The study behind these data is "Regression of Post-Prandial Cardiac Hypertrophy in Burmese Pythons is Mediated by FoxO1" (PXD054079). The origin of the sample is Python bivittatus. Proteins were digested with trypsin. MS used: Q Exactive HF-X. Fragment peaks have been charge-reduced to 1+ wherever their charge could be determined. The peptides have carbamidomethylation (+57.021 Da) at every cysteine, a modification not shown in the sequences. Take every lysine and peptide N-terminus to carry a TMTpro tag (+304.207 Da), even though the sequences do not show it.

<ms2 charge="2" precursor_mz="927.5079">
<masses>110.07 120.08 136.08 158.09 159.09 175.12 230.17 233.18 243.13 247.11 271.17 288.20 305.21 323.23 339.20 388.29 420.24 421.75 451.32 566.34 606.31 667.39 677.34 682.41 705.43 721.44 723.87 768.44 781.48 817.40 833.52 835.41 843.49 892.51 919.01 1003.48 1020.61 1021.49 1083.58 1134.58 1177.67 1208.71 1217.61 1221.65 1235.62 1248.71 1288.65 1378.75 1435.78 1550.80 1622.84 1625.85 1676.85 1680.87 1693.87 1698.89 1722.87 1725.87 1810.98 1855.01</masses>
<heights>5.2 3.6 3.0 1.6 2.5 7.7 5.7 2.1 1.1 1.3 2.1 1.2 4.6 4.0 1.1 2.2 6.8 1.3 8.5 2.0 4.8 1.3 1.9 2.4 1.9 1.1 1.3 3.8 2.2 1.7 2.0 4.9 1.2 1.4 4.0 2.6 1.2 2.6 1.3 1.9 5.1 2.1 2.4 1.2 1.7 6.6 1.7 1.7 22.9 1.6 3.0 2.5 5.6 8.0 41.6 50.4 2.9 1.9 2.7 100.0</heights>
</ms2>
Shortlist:
1. DGEAGTWITAFILR | very strong, 99%
Modified residues: only the fixed ones
Chemical formula: C79[13C]7H133N19[15N]2O24
Error: +0.2 ppm
Explained intensity: 18%
Backbone bonds with an ion: 9 of 13
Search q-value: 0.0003
Source protein: Complement C5 (C5, A0A9F5J254)
Taxon: Python bivittatus
Annotated peaks: 120.08 = F immonium, 158.09 = y1-NH3, 159.09 = W immonium, 175.12 = y1, 271.17 = y2-NH3, 288.20 = y2, 305.21 = whole tag, 420.24 = b1, 606.31 = b3, 677.34 = b4, 817.40 = b6-H2O, 833.52 = y7, 835.41 = b6, 1003.48 = b7-H2O, 1021.49 = b7, 1134.58 = b8, 1177.67 = y10, 1217.61 = b9-H2O, 1235.62 = b9, 1248.71 = y11, 1288.65 = b10-H2O